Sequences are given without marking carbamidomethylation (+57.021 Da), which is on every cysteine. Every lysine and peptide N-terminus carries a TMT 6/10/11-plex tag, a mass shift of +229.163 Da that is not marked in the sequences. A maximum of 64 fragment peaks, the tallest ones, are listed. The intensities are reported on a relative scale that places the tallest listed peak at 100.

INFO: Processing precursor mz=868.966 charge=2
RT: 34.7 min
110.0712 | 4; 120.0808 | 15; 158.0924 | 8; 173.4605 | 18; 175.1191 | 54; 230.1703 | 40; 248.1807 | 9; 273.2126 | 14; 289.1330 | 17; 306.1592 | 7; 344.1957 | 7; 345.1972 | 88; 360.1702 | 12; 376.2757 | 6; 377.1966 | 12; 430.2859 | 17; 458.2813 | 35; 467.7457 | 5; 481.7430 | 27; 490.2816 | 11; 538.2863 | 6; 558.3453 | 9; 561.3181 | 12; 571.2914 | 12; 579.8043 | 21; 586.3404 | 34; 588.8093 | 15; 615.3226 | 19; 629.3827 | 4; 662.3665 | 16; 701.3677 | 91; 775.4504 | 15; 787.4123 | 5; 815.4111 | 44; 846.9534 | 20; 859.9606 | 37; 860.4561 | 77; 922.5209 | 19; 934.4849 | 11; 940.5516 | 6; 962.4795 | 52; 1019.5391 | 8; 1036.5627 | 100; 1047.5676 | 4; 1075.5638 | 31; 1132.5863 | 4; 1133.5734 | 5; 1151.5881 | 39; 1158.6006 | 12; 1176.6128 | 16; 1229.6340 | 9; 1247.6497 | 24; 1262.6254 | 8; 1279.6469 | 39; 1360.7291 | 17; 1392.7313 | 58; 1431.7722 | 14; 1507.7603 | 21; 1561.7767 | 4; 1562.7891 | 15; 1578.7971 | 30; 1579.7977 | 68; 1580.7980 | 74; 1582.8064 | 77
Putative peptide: DLQDNFLTALAMR, very high
Modifications: only the fixed ones
Molecular formula: C73[13C]4H126N19[15N]O23S
Share of listed intensity explained: 70%
Organism: Homo sapiens
Measured neutral mass: 1735.917 Da
Residues whose order the peaks leave open: none
Annotated peaks: {"immonium F": 120.08, "y1-NH3": 158.09, "y1": 175.12, "cleaved tag": 230.17, "y2-NH3": 289.13, "y2": 306.16, "b1": 345.20, "y3-NH3": 360.17, "y3": 377.20, "a2": 430.29, "b2": 458.28, "y4": 490.28, "a3": 558.35, "y5": 561.32, "b3": 586.34, "y6": 662.37, "b4": 701.37, "y7": 775.45, "a5": 787.41, "b5": 815.41, "p-H2O++": 859.96, "p-NH3++": 860.46, "y8": 922.52, "a6": 934.48, "b6": 962.48, "y9-NH3": 1019.54, "y9": 1036.56, "a7": 1047.57, "b7": 1075.56, "y10-H2O": 1133.57, "y10": 1151.59, "b8-H2O": 1158.60, "b8": 1176.61, "b9-H2O": 1229.63, "b9": 1247.65, "y11-NH3": 1262.63, "y11": 1279.65, "b10": 1360.73, "y12": 1392.73, "b11": 1431.77}

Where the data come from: The sample was sourced from Homo sapiens. The sample: material: sperm from semen; clinical group: normal. Peptides were generated by digestion with trypsin. The instrument in this experiment was Orbitrap Fusion; ions were fragmented by HCD.